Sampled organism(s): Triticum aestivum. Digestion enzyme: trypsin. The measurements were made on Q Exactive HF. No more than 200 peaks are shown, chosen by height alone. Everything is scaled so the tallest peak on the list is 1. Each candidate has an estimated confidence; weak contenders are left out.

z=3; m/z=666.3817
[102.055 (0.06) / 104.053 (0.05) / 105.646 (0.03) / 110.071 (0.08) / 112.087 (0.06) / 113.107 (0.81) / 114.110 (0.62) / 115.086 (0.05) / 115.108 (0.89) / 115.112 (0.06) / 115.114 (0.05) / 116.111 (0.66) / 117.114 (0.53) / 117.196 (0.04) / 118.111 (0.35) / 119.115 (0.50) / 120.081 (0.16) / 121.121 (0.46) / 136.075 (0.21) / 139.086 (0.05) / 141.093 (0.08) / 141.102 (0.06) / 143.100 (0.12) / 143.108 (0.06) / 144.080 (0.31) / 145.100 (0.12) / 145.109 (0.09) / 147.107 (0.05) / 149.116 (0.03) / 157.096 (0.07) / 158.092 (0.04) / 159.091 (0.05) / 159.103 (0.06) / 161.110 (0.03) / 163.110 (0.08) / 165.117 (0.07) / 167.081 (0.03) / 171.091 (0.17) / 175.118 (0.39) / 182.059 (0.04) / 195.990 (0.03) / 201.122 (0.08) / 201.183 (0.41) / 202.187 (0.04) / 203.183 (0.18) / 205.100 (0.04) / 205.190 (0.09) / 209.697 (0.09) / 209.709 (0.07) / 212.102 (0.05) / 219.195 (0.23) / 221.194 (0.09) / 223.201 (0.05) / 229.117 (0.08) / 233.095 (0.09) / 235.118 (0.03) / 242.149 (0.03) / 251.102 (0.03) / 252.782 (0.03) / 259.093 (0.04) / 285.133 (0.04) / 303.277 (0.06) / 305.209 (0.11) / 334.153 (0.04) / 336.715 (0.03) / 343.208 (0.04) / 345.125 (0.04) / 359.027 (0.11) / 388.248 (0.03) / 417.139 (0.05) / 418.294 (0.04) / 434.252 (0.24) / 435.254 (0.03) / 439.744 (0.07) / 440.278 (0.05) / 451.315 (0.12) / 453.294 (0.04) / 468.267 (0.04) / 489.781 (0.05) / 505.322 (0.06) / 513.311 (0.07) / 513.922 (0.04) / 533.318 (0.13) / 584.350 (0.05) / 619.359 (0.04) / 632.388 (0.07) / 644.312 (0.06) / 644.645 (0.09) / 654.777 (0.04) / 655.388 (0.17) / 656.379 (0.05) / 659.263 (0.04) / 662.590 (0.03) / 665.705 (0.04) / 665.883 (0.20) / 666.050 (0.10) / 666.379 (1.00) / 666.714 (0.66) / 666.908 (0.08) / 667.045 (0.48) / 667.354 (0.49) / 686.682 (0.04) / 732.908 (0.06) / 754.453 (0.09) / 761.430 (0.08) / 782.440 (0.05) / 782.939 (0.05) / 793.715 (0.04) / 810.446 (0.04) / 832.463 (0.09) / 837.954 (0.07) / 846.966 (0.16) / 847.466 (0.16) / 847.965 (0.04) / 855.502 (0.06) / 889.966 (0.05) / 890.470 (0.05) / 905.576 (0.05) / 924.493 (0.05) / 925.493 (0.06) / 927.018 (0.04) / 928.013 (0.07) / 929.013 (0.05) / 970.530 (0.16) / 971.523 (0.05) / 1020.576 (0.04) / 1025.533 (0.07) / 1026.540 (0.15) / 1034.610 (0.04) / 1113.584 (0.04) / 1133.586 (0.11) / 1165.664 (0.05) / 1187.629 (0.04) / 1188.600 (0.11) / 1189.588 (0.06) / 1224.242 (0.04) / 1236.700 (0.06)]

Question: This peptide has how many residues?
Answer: A total of 12 residues.

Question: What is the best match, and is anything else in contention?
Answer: (itraq8)-EVVEAMEGQLK(itraq8)R
Probability: 0.99

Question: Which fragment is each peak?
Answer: {"175.12": "y1", "905.58": "y5", "453.29": "y5++", "1034.61": "y6", "1165.66": "y7", "1236.70": "y8", "732.91": "y10++", "782.44": "y11++", "434.25": "b1", "533.32": "b2", "632.39": "b3", "761.43": "b4", "832.46": "b5", "158.09": "y1-NH3", "505.32": "a2", "666.38": "precursor+++", "102.06": "Imm-E", "104.05": "Imm-M", "112.09": "Imm-R-NH3", "305.21": "intact tag", "113.11": "reporter", "114.11": "reporter", "115.11": "reporter", "115.11": "reporter", "115.11": "reporter", "116.11": "reporter", "117.11": "reporter", "118.11": "reporter", "119.12": "reporter", "121.12": "reporter", "435.25": "b1 iso1", "666.71": "precursor+++ iso1", "667.05": "precursor+++ iso2", "782.94": "y11++ iso1"}

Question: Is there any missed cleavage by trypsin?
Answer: Cleavage was missed after K11, for a total of 1.

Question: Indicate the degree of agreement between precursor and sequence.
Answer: The calculated m/z equals 666.3818; accordingly, the error equals -0.2 ppm.